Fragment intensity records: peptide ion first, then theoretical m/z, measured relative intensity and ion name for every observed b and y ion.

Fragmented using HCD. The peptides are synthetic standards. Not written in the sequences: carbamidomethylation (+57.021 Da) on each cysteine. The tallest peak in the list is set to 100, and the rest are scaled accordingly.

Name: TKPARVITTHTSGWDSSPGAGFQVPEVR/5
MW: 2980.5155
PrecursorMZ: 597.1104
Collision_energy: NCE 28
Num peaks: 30
175.119 4 y1
230.150 11 b2
250.645 24 y4++
274.187 13 y2
300.179 2 y5++
364.208 3 y6++
403.230 4 y3
437.743 3 y7++
500.283 100 y4
551.290 5 b15+++
578.809 8 y11++
580.301 7 b16+++
599.351 33 y5
603.851 2 b11++
609.311 3 b17+++
647.367 2 b12++
660.669 11 b19+++
684.348 5 b20+++
703.355 17 b21+++
727.410 26 y6
752.378 4 b22+++
768.918 3 b14++
826.431 7 b15++
869.947 7 b16++
874.478 3 y7
913.463 17 b17++
931.500 5 y8
990.500 7 b19++
1054.530 8 b21++
1128.064 2 b22++

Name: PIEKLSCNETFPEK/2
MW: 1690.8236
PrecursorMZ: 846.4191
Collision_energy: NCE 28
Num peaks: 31
147.113 8 y1
211.144 18 b2
276.155 3 y2
340.187 28 b3
373.208 100 y3
468.282 24 b4
520.277 16 y4
536.261 1 b9++
581.366 31 b5
586.784 3 b10++
621.324 12 y5
660.319 2 b11++
668.398 8 b6
676.829 17 y11++
741.351 44 y12++
750.367 3 y6
773.366 3 b13++
797.893 14 y13++
828.428 6 b7
864.410 7 y7
942.471 3 b8
1024.440 13 y8
1071.514 8 b9
1111.472 65 y9
1172.562 8 b10
1224.557 45 y10
1319.630 50 b11
1352.651 17 y11
1481.694 14 y12
1545.725 3 b13
1594.778 2 y13

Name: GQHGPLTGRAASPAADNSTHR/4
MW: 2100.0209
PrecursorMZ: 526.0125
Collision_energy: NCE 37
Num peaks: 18
156.593 8 y2++
175.119 42 y1
186.087 12 b2
307.654 10 y5++
312.178 10 y2
323.146 18 b3
380.168 11 b4
400.686 14 y7++
413.226 26 y3
500.258 39 y4
523.778 11 b11++
567.294 100 b12++
614.300 44 y5
651.339 28 b14++
686.858 12 b15++
729.327 43 y6
744.371 12 b16++
800.365 29 y7

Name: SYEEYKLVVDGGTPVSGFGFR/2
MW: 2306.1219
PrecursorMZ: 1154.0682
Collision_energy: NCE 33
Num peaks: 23
175.119 16 y1
251.103 31 b2
379.209 8 y3
380.145 42 b3
509.188 60 b4
583.299 6 y5
670.331 12 y6
672.251 20 b5
800.346 10 b6
818.446 6 y16++
866.452 36 y8
899.978 7 y17++
913.430 46 b7
967.500 7 y9
1012.499 29 b8
1024.521 9 y10
1081.542 100 y11
1111.567 6 b9
1196.569 66 y12
1295.638 93 y13
1394.706 74 y14
1507.790 49 y15
1635.885 18 y16